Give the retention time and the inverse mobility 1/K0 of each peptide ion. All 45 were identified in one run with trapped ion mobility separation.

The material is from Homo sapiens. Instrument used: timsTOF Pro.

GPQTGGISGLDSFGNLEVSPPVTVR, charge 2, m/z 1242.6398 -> 1/K0 1.314, RT 84.2 min
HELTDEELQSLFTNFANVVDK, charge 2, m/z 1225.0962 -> 1/K0 1.342, RT 101.4 min
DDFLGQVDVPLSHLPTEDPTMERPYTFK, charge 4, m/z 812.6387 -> 1/K0 1.047, RT 86.6 min
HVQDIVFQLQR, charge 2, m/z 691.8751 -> 1/K0 0.995, RT 52.6 min
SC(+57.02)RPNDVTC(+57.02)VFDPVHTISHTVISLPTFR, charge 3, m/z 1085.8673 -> 1/K0 1.097, RT 84.4 min
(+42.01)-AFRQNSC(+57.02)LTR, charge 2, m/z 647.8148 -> 1/K0 0.948, RT 27.4 min
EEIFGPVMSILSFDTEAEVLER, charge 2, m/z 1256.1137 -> 1/K0 1.330, RT 110.1 min
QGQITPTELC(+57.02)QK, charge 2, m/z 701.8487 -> 1/K0 0.991, RT 36.1 min
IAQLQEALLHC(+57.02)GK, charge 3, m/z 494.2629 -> 1/K0 0.803, RT 47.9 min
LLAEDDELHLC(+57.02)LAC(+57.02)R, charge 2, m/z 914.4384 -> 1/K0 1.147, RT 62.9 min
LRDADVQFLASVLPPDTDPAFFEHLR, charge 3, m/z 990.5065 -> 1/K0 1.107, RT 96.9 min
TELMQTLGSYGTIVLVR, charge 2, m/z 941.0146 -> 1/K0 1.165, RT 89.0 min
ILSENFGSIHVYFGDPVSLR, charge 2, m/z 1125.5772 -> 1/K0 1.267, RT 84.9 min
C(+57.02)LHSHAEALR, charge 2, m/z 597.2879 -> 1/K0 0.928, RT 9.1 min
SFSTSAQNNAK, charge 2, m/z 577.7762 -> 1/K0 0.930, RT 17.9 min
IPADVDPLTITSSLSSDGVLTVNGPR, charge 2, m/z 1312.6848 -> 1/K0 1.356, RT 95.9 min
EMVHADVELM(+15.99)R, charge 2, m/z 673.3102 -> 1/K0 0.968, RT 37.3 min
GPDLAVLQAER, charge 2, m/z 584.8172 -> 1/K0 0.905, RT 49.9 min
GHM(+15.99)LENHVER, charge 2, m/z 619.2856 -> 1/K0 0.907, RT 3.8 min
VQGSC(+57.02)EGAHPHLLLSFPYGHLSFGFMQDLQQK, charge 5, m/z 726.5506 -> 1/K0 1.012, RT 87.1 min
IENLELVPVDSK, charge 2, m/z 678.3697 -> 1/K0 0.968, RT 59.6 min
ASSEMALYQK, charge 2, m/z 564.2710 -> 1/K0 0.896, RT 30.9 min
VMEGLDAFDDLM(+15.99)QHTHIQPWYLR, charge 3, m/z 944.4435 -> 1/K0 1.104, RT 85.5 min
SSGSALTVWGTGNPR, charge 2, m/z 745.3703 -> 1/K0 0.993, RT 48.2 min
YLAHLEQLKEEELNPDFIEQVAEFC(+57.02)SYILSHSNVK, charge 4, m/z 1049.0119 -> 1/K0 1.190, RT 103.4 min
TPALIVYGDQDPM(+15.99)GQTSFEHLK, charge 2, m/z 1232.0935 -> 1/K0 1.342, RT 61.8 min
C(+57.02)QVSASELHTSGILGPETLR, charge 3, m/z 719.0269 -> 1/K0 0.951, RT 57.4 min
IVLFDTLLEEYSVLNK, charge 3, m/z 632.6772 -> 1/K0 0.887, RT 106.0 min
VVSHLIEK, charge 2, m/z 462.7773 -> 1/K0 0.833, RT 20.1 min
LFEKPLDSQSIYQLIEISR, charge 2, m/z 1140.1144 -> 1/K0 1.314, RT 89.0 min
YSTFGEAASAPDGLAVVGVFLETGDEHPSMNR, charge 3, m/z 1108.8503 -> 1/K0 1.289, RT 97.2 min
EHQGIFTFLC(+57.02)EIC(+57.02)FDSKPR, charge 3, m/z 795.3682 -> 1/K0 1.019, RT 85.3 min
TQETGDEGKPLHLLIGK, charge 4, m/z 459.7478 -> 1/K0 0.819, RT 45.2 min
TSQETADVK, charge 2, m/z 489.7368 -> 1/K0 0.819, RT 2.7 min
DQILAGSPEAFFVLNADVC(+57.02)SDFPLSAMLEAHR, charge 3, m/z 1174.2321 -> 1/K0 1.125, RT 109.1 min
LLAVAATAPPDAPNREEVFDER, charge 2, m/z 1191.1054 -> 1/K0 1.333, RT 59.0 min
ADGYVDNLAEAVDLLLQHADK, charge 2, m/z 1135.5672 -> 1/K0 1.244, RT 105.1 min
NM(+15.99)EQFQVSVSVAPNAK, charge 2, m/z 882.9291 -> 1/K0 1.107, RT 51.2 min
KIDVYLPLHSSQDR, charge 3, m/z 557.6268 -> 1/K0 0.890, RT 45.8 min
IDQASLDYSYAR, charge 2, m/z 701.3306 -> 1/K0 0.996, RT 44.6 min
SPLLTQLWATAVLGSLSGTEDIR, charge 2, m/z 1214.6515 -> 1/K0 1.309, RT 110.2 min
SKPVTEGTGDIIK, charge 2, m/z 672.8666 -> 1/K0 0.978, RT 29.0 min
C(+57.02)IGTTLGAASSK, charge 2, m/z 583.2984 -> 1/K0 0.935, RT 30.1 min
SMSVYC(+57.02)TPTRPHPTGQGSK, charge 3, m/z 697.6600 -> 1/K0 0.882, RT 26.5 min
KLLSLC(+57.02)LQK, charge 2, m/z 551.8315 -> 1/K0 0.904, RT 43.3 min